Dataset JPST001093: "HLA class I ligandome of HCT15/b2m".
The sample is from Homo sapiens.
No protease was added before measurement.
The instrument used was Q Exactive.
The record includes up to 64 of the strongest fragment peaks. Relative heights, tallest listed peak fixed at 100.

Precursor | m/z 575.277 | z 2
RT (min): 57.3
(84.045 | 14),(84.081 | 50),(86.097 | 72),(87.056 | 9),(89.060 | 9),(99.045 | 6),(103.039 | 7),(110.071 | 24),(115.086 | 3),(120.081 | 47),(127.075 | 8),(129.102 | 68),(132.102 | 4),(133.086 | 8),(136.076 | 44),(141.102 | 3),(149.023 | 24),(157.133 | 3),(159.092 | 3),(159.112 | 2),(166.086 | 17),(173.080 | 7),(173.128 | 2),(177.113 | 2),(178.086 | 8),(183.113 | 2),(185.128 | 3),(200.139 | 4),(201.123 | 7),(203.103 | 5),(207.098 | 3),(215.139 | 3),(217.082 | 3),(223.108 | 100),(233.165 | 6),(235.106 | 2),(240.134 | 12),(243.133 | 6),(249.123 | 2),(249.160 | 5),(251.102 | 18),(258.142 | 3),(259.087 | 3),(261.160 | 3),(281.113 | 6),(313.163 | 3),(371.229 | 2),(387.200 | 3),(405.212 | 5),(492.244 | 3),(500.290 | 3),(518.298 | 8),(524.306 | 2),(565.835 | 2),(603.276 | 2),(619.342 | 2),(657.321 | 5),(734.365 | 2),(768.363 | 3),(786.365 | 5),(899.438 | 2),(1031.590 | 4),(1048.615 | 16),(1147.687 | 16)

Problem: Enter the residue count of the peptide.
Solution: A total of 9 residues.

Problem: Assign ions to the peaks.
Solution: y_1 +F 166.086 | y_2 +D 281.113 | y_5 +KFT 657.321 | y_6 +E 786.365 | b_2 +SY 251.102 | a_2 223.108 | internal IE-CO 215.139 | internal TD 217.082 | internal IE 243.133 | internal FT 249.123 | internal IEK 371.229 | internal EKF-H2O 387.200 | internal EKF 405.212 | internal KFTD 492.244 | internal IEKF 518.298 | imm. E-H2O 84.045 | imm. K-NH3 84.081 | imm. L/I 86.097 | imm. F 120.081 | imm. Y 136.076

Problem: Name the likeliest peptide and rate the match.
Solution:
- SYIEKFTDF: 99%

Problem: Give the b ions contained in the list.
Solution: b2.

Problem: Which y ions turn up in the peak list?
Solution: y1, y2, y5 and y6.

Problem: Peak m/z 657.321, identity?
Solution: The annotation at m/z 657.321 is y_5, which stands for the last 5 residues (KFTDF), charge 1+.